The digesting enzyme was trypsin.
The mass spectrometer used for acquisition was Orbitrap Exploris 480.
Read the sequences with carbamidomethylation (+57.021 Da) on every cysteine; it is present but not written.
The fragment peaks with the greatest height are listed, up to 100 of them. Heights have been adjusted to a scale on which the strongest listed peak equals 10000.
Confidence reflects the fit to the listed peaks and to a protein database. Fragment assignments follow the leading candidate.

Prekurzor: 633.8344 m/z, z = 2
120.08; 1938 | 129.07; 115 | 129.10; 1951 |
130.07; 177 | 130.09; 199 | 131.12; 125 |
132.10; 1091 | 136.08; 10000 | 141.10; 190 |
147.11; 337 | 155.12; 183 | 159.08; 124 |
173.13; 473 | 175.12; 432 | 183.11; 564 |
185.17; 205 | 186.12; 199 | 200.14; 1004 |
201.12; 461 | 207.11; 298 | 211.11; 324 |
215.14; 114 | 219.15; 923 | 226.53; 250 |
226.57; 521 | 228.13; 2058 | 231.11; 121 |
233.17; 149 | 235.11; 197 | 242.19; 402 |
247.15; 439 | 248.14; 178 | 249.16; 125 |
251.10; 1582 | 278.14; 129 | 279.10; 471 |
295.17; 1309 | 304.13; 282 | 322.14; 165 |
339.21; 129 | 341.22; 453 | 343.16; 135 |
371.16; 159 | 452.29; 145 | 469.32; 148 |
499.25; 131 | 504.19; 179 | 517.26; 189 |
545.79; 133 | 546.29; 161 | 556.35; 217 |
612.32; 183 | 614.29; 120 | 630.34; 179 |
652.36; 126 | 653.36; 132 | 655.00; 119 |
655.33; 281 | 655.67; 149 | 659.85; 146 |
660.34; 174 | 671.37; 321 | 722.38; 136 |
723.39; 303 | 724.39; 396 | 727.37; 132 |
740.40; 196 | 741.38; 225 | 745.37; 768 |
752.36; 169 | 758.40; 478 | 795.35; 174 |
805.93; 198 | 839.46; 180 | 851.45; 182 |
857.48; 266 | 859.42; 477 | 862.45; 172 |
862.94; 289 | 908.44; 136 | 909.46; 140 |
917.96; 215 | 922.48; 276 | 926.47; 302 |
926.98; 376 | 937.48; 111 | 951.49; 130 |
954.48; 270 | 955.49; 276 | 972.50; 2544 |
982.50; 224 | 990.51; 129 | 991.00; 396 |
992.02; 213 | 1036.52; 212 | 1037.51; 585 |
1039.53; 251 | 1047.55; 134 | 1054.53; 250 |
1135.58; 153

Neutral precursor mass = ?
Applying (m/z − 1.00728) × 2 yields 1265.654 Da.

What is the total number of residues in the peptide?
Its length is 11 residues.

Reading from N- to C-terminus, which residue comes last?
The residue is leucine or isoleucine (L/I).

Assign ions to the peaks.
y1 +L (132.10) | y2 +Y (295.17) | y9 (1039.53) | b2 +LN (228.13) | b3 +L (341.22) | b4 +K (469.32) | b5 +S (556.35) | b6 +D (671.37) | b7 +S (758.40) | b8 +V (857.48) | b9 +D (972.50) | y8-H2O (908.44) | b2-NH3 (211.11) | b4-NH3 (452.29) | b7-H2O (740.40) | b7-NH3 (741.38) | b9-H2O (954.48) | a2 (200.14) | internal LK (242.19) | internal DY-CO (251.10) | internal DY (279.10) | immonium Y (136.08) | b9-H2O M+1 (955.49)

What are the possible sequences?
LNLKSDSVDYL
Confidence: 0.99
Competing matches: none found

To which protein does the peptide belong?
PDZ domain-containing protein (Ferpe_0387, H9UAI4), residues 110 to 120.

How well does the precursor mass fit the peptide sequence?
+3.1 ppm, based on a calculated m/z of 633.8324.

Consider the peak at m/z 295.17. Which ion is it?
At m/z 295.17 the ion is y2, which denotes the last 2 residues (YL), charge 1+.

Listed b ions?
b2, b3, b4, b5, b6, b7, b8 and b9.